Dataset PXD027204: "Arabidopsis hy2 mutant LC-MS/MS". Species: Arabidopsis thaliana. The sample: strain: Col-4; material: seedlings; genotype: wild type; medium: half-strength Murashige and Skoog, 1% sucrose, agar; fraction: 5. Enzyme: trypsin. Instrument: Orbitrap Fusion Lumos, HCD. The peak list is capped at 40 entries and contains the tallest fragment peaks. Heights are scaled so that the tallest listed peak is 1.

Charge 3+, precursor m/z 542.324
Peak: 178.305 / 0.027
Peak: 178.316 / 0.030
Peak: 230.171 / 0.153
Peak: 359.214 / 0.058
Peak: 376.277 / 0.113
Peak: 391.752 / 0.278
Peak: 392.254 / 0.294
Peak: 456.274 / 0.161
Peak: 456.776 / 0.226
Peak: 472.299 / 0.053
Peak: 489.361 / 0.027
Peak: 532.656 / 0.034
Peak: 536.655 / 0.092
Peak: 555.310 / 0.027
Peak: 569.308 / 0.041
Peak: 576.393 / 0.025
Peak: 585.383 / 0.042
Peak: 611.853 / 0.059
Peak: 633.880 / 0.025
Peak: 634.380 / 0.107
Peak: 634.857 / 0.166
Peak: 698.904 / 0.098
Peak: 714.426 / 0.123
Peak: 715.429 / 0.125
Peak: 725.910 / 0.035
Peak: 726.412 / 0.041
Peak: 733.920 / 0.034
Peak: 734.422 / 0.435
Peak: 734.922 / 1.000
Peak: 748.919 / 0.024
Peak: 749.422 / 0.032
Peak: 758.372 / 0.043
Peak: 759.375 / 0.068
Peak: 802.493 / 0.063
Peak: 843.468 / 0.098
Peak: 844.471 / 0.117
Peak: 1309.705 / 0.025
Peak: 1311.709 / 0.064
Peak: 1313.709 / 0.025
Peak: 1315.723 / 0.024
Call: no reliable match
Precursor neutral mass: 1623.950 Da